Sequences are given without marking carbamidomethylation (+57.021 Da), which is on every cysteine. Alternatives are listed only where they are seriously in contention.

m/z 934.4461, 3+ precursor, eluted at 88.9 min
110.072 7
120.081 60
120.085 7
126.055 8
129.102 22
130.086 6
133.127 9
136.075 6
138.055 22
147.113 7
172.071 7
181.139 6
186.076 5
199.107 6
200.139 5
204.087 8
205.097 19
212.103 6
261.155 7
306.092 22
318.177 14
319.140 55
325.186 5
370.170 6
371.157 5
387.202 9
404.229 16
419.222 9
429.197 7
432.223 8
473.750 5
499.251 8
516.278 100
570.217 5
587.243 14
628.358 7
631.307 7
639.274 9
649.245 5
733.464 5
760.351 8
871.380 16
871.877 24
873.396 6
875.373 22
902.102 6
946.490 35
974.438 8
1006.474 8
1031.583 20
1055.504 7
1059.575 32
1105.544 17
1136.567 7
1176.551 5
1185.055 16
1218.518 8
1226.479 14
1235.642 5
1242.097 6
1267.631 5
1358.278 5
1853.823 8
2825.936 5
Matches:
  FGNICVVRLPPNTNDEVDEDPTGNK isolated at M+1 - 90%
PTMs: only the fixed ones
Calculated monoisotopic mass: 2799.3134 Da
Bonds covered: 16 of 24
Residues whose order the peaks leave open: F1-G2, C5-V6, V7-R8, P10-N14, D15-E16
Matched peaks: y5 (516.278); imm. F (120.081); b3 (319.140); b8 (946.490); b9 (1059.575); y16 2+ M+1 (871.877); y1-H2O (129.102); y8 (875.373); a9 (1031.583); b2 (205.097); y16 2+ (871.380); a4 (404.229); y21 2+ (1185.055); y3 (318.177); int. PPNTND (639.274); y4 (419.222); y11 (1218.518); y5-NH3 (499.251); y7 (760.351); b4 (432.223); y9 (974.438); y6 (631.307); y2 (261.155); y1 (147.113); int. GN (172.071); y19 2+ (1055.504); int. PT (199.107); int. PN (212.103); int. PTGN (370.170); y1-NH3 (130.086); y21-NH3 2+ (1176.551); b8 2+ (473.750); int. DPTG (371.157)

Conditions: Source organism: Homo sapiens. Conditions of this sample: material: T lymphocyte nuclei; extract: TiO2 phosphopeptide enrichment; silac mix: resting vs IL-2 stimulated 5 min. Proteins were proteolysed with trypsin. Fragmentation: HCD.